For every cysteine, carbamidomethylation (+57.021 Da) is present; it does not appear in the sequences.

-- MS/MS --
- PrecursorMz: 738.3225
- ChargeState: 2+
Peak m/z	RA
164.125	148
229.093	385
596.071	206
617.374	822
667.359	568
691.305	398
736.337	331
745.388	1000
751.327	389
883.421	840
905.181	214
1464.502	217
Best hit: NNSNYFGTQTSDK
Match probability: 0.90
Monoisotopic mass: 1474.6325 Da
Precursor mass error: -1.4 ppm
Share of listed intensity explained: 28%
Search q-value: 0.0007
Source protein: Long-chain fatty acid transport protein (SAMN05444388_102519, A0A1M5JH20)
Neutral mass: 1474.630 Da
Order not fixed by the main ion series: S3-Y5, G7-K13
Ions assigned: 229.093 -> b2, 736.337 -> y7, 883.421 -> y8

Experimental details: Origin (species): Flavobacterium johnsoniae. Conditions of this sample: strain: CJ1827 (streptomycin-resistant derivative of ATCC 17061); material: cell lysate; medium: Casitone Yeast Extract (CYE); extract: anti-GFP co-immunoprecipitation after DSSO cross-linking. Digested with trypsin. Data were collected on Q Exactive Plus. Processing: isotope clusters collapsed and converted to charge 1; other peaks left as measured.